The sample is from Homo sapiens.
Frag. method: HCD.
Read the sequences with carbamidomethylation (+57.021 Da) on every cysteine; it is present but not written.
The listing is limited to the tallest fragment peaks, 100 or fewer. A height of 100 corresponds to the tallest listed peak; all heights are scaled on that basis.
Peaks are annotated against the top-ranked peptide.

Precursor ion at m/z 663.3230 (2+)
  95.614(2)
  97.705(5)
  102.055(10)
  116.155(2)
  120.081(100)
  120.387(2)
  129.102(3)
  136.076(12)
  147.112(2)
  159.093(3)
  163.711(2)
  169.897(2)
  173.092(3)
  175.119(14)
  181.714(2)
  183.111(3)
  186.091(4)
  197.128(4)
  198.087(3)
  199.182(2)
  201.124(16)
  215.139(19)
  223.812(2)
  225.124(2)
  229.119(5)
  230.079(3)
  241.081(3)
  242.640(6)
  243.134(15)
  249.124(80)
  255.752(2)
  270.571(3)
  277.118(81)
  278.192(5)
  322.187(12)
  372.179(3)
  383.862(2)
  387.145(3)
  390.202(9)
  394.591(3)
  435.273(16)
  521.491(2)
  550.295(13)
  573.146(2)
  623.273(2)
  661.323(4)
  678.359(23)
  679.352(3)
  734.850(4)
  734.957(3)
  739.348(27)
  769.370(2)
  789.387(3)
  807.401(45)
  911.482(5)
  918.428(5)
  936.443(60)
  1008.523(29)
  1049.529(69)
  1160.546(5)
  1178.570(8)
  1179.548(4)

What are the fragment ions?
  175.119 y1
  322.187 y2
  435.273 y3
  550.295 y4
  678.359 y5
  807.401 y6
  936.443 y7
  1049.529 y8
  1178.570 y9
  277.118 b2
  390.202 b3
  789.387 y6-H2O
  918.428 y7-H2O
  249.124 a2
  201.124 int DL-CO
  215.139 int EL-CO
  225.124 int EL-H2O
  229.119 int DL
  243.134 int EL
  372.179 int ELE
  102.055 E immonium
  120.081 F immonium

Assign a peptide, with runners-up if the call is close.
{"FELEEQDLFR": "99%"}

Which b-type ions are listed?
b2 and b3.

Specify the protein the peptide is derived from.
EH domain-containing protein 2 (EHD2, Q9NZN4), residues 271 to 280.

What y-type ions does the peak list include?
y1, y2, y3, y4, y5, y6, y7, y8 and y9.

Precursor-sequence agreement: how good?
Calculated m/z 663.3222 implies an error of +1.1 ppm.